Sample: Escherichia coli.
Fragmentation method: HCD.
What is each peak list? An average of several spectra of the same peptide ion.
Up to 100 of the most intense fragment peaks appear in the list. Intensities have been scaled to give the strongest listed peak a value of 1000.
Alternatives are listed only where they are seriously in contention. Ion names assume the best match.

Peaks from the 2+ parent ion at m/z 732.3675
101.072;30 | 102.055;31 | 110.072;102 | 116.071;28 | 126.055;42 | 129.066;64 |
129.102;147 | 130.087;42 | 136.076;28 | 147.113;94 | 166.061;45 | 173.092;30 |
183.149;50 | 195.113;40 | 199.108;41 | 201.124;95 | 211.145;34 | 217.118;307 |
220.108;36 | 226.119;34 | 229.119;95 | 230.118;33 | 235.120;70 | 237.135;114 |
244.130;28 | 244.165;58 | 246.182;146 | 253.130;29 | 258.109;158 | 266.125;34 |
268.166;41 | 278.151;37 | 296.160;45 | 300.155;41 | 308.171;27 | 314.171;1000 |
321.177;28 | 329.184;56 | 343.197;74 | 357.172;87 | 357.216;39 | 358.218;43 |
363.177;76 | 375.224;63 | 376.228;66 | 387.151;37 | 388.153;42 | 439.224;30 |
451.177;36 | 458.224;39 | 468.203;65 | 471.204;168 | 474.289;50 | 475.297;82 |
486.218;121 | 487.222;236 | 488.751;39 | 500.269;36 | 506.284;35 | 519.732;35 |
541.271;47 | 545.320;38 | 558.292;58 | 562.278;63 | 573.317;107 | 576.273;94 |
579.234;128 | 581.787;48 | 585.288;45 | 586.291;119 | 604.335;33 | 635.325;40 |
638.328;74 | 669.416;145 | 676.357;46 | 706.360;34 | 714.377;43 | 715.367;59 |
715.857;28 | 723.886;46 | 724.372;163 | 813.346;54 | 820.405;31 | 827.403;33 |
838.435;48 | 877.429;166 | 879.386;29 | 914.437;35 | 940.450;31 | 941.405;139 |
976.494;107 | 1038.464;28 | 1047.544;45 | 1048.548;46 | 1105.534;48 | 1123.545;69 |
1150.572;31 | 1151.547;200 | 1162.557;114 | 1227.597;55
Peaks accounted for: y1 +K at 147.11 | y2 +P at 244.17 | y7 at 827.40 | y8 +S at 914.44 | y11 +AEL at 1227.60 | b2 +VH at 237.14 | b3 +A at 308.17 | y1-H2O at 129.10 | y1-NH3 at 130.09 | imm E at 102.06 | imm H at 110.07
Best candidate: VHAELSPGWENPK, fairly confident, 90%
Formula: C66H98N18O20; Order not shown by the fragments: V1-H2, E4-L5, P7-N11